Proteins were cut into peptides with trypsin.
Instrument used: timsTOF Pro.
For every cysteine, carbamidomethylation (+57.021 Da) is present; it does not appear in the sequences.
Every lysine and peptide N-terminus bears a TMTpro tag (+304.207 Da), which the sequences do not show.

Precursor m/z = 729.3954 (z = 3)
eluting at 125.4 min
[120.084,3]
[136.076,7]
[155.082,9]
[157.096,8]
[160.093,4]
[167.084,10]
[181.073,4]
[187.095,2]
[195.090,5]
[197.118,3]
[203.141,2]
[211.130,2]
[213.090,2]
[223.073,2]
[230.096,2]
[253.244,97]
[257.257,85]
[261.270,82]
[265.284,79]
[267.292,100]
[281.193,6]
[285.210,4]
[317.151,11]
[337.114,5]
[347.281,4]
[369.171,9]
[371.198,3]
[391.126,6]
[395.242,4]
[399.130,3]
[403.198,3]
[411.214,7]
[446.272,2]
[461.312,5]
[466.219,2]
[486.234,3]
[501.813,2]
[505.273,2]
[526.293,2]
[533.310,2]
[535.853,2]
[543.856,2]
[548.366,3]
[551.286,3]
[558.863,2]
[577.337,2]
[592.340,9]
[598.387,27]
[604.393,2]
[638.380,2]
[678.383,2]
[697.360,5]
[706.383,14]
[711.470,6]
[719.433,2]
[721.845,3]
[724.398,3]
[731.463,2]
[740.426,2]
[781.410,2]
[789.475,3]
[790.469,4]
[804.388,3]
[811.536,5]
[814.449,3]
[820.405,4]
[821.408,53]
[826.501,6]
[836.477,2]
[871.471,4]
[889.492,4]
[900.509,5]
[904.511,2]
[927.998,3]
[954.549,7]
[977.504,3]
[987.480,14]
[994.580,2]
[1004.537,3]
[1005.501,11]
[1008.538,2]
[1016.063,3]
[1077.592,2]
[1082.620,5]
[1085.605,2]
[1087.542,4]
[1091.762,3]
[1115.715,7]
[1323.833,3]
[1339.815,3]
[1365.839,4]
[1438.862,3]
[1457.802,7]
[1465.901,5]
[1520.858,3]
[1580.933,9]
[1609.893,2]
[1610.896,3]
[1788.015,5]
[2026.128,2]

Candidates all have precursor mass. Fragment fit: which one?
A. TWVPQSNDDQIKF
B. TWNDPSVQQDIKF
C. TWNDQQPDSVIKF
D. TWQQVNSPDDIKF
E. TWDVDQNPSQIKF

B (TWNDPSVQQDIKF). Series b and y, matched ions: 4 for A, 9 for B, 5 for C, 4 for D and 3 for E.

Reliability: confident
Ion assignments:
592.340: b2+
598.387: y2+
678.383: a3+
706.383: b3+
711.470: y3+
804.388: b4-NH3+
821.408: b4+
826.501: y4+
954.549: y5+
977.504: a6+
987.480: b6-H2O+
1005.501: b6+
1082.620: y6+
1087.542: b7-NH3+